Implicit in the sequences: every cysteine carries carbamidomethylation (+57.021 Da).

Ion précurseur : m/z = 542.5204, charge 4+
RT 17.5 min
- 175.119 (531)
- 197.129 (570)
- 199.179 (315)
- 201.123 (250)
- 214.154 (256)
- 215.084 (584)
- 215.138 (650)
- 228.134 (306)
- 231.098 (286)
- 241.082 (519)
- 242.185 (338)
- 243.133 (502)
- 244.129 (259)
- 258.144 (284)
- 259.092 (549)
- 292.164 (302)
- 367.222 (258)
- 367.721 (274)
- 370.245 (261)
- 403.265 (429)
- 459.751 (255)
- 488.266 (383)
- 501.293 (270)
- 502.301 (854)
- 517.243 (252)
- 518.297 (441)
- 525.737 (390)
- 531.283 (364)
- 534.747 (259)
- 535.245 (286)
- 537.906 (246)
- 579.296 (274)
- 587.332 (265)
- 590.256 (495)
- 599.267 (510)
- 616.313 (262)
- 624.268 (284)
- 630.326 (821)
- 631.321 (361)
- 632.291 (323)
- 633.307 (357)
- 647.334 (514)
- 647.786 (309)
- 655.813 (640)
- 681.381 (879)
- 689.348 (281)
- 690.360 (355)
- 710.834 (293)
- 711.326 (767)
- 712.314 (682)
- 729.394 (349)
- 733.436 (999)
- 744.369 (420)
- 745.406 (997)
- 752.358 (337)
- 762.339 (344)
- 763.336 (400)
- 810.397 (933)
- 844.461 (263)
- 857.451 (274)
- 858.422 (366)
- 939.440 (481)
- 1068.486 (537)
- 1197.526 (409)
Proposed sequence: LKQMEVQLEEEYEDKQK, 99%
Modified residues: none
Monoisotopic mass: 2166.0515 Da
Error: +0.5 ppm
Intensity explained: 38%
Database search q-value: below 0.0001
From protein: Unconventional myosin-XVIIIa (MYO18A, Q92614)
Location: 1608-1624
Protein's organism: Homo sapiens
Precursor neutral mass: 2166.052 Da
Fragment assignments: 242.19 b2, 258.14 y2-NH3, 370.25 b3, 403.27 y3, 501.29 b4, 517.24 internal KQME, 518.30 y4, 525.74 y8-H2O++, 534.75 y8++, 535.25 y8++ isotope, 590.26 y9-H2O++, 599.27 y9++, 630.33 b5, 647.33 y5, 655.81 y10++, 710.83 y11-H2O++, 711.33 y11-NH3++, 729.39 b6, 752.36 b12-NH3++, 810.40 y6, 857.45 b7, 939.44 y7, 1068.49 y8, 1197.53 y9

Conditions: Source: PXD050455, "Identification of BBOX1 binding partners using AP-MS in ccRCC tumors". The origin of the sample is Homo sapiens. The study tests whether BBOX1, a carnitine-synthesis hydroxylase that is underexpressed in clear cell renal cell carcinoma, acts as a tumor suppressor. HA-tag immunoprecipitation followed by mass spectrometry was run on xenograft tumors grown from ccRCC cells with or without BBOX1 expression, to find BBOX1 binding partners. The sample: material: cell-derived xenograft tumor; extract: HA-agarose immunoprecipitate, tryptic digest. Protease used: trypsin. Run on Q Exactive HF, fragmented with HCD.